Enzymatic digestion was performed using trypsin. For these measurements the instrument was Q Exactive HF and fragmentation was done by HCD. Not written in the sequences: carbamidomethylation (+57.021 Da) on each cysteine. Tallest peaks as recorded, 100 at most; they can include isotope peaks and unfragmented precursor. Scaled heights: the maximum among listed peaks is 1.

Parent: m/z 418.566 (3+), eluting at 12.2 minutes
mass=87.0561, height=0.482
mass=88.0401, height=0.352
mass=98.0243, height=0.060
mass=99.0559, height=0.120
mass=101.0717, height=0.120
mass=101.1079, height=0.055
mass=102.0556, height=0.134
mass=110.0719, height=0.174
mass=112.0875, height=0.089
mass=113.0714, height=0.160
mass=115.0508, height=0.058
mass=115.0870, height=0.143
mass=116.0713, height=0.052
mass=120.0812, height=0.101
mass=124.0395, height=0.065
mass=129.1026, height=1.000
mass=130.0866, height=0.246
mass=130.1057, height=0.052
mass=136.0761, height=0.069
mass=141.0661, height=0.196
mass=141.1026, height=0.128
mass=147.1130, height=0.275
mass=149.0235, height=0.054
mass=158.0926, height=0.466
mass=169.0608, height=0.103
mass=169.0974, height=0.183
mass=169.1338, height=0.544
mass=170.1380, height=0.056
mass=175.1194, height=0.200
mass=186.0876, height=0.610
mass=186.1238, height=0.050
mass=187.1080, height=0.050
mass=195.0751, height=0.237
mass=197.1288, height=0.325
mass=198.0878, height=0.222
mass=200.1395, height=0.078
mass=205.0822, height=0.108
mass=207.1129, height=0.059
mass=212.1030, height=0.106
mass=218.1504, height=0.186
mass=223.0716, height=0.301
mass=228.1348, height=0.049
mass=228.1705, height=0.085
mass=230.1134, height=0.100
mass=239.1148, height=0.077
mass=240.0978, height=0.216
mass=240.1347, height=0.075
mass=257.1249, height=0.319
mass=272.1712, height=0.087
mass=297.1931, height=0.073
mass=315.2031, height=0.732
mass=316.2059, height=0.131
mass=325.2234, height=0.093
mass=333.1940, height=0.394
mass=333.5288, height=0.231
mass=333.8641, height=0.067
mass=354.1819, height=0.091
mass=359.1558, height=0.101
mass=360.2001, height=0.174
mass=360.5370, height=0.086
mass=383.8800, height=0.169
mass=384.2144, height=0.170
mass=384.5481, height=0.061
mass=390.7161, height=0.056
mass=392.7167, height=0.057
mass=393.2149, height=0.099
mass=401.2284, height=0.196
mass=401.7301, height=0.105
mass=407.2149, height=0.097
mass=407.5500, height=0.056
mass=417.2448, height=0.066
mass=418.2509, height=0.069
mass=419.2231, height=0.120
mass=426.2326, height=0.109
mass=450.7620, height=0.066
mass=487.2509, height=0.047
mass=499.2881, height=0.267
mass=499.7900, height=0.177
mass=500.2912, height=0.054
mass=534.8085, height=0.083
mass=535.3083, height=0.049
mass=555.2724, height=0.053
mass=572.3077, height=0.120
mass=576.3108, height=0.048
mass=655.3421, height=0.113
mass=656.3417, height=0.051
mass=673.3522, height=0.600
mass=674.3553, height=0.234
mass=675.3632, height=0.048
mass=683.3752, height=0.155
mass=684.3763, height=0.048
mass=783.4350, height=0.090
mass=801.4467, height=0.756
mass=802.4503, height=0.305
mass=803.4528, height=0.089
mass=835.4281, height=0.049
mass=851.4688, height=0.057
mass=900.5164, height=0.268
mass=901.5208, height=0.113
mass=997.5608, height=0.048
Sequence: NAAPVKTQEPAK, secure, 99%
Mods: none
Chemical formula: C54H92N16O18
Calculated mass: 1252.6776 Da
Bond coverage: 9 of 11
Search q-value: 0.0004
Residues whose order the peaks leave open: N1-A2, Q8-E9
Peaks accounted for: 87.0561 -> a1 | 101.0717 -> imm. Q | 101.1079 -> imm. K | 102.0556 -> imm. E | 129.1026 -> y1-H2O | 130.0866 -> y1-NH3 | 130.1057 -> y1-H2O 13C | 141.1026 -> int AP-CO | 147.1130 -> y1 | 158.0926 -> a2 | 169.0608 -> b2-NH3 | 169.0974 -> int AP | 169.1338 -> int PV-CO | 170.1380 -> int PV-CO 13C | 186.0876 -> b2 | 197.1288 -> int PV | 200.1395 -> y2-H2O | 212.1030 -> int TQ-H2O | 218.1504 -> y2 | 228.1705 -> int VK | 230.1134 -> int TQ | 239.1148 -> b3-H2O | 240.0978 -> b3-NH3 | 240.1347 -> int AAP | 257.1249 -> b3 | 297.1931 -> y3-H2O | 315.2031 -> y3 | 316.2059 -> y3 13C | 325.2234 -> int PVK | 333.1940 -> y9^3+ | 333.5288 -> y9^3+ 13C | 333.8641 -> y9^3+ 13C2 | 354.1819 -> b4 | 359.1558 -> int TQE | 392.7167 -> y7-NH3^2+ | 401.2284 -> y7^2+ | 401.7301 -> y7^2+ 13C | 426.2326 -> y4-H2O | 450.7620 -> y8^2+ | 487.2509 -> int KTQE | 499.2881 -> y9^2+ | 499.7900 -> y9^2+ 13C | 500.2912 -> y9^2+ 13C2 | 534.8085 -> y10^2+ | 535.3083 -> y10^2+ 13C | 555.2724 -> y5-NH3 | 572.3077 -> y5 | 655.3421 -> y6-H2O | 656.3417 -> y6-H2O 13C | 673.3522 -> y6 | 674.3553 -> y6 13C | 675.3632 -> y6 13C2 | 683.3752 -> int PVKTQE | 684.3763 -> int PVKTQE 13C | 783.4350 -> y7-H2O | 801.4467 -> y7 | 802.4503 -> y7 13C | 803.4528 -> y7 13C2 | 900.5164 -> y8 | 901.5208 -> y8 13C | 997.5608 -> y9